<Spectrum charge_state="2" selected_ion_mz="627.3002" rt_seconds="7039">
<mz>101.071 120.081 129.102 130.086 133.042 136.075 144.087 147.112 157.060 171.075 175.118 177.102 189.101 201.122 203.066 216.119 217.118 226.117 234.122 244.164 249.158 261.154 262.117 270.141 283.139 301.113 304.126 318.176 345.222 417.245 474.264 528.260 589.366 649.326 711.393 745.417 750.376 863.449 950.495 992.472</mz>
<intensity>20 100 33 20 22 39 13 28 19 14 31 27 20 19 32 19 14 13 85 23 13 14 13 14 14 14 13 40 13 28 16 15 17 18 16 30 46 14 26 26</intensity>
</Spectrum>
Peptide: [+57.0215]-GFSC[+57.0215]GSAIVGGGK
ID confidence: 0.65
Identified fragments:
m/z 147.11: y1
m/z 261.15: y3
m/z 318.18: y4
m/z 417.25: y5
m/z 745.42: y9
m/z 992.47: y11
m/z 262.12: b2
m/z 129.10: y1-H2O
m/z 130.09: y1-NH3
m/z 234.12: a2
m/z 120.08: immonium F
m/z 133.04: immonium C(cam)

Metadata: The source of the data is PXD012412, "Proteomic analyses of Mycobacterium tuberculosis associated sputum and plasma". Organisms in this study: Mycobacterium tuberculosis and Homo sapiens. Sample details: extract: FASP tryptic digest. Proteolytic enzyme: trypsin. Data were collected with HCD fragmentation on Q Exactive.